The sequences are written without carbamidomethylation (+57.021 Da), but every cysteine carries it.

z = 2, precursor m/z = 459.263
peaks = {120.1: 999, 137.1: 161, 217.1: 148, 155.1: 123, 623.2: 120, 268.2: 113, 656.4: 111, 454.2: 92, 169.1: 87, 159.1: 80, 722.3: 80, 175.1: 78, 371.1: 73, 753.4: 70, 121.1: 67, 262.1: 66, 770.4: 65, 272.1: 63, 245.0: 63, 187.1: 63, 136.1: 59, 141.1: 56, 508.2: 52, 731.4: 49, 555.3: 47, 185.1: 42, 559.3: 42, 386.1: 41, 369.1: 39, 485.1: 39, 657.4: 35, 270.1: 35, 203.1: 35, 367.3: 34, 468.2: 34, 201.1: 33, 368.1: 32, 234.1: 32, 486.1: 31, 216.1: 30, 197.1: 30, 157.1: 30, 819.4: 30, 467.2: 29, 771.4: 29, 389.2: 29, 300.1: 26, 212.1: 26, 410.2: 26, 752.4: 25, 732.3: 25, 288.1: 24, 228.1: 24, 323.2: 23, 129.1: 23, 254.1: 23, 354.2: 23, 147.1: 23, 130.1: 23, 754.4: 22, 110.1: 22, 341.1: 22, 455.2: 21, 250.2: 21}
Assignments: y1 +K[Label:13C(6)15N(2)] 155.1, y2 +I 268.2, y3 +V 367.3, y4 +S 454.2, y5 +T 555.3, y6 +T 656.4, y7 +N 770.4, b2 +FN 262.1, y1-H2O 137.1, y2-H2O 250.2, y7-NH3 753.4, b2-NH3 245.0, a2 234.1, y4 isotope 455.2, y6 isotope 657.4, y7-NH3 isotope 754.4, y7 isotope 771.4
Matches: {"FNTTSVIK[Label:13C(6)15N(2)]": "99%"}
Modifications: a heavy SILAC label on K8; Intensity explained: 27%; Backbone bonds with an ion: 7 of 7; Source protein: 116 kDa U5 small nuclear ribonucleoprotein component (EFTUD2, Q15029); Taxon: Homo sapiens; Order not fixed by the main ion series: none

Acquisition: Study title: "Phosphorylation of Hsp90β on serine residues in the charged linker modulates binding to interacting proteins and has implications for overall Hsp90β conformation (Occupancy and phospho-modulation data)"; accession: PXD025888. The sample was taken from Homo sapiens. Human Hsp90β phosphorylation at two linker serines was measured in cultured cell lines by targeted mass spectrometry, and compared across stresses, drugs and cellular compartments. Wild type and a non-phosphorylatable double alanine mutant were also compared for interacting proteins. The measurements were made on Orbitrap Fusion. Expect fragment mass errors of up to 0.5 m/z.